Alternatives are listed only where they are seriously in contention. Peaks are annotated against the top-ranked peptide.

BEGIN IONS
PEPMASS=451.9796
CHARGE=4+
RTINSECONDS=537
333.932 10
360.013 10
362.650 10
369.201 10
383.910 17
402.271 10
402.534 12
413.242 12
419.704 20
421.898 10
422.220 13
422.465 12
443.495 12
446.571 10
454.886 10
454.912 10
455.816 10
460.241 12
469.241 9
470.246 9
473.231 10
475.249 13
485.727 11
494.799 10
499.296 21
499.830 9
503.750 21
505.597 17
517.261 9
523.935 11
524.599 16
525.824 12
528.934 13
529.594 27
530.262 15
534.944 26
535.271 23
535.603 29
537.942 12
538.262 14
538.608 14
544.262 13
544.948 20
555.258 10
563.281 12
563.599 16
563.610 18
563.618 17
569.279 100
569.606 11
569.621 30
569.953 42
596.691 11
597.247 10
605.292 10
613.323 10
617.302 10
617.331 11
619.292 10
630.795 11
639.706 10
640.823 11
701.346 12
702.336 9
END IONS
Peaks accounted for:
369.201 y(6)(2+)
535.603 y(13)(3+)
569.279 y(14)(3+) +T
499.296 b(5)
469.241 b(8)(2+) +WDH
Assignment: VTRAAWDHMKKQNYG [high]
PTMs: none
Chemical formula: C79H121N25O22S
Theoretical neutral mass: 1803.8839 Da
Precursor mass error: +3.0 ppm
Intensity explained: 17%
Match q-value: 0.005
Protein match: Peroxisomal multifunctional enzyme type 2 (Hsd17b4, P51660)
Location: 130-144
Neutral mass: 1803.889 Da
Stretches of unproven order: R3-A5, W6-H8, K10-G15

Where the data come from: Source organism: Mus musculus. The sample: material: liver; extract: endogenous peptide extract. Note that the peptides were measured with no protease digestion. Data were collected on timsTOF HT.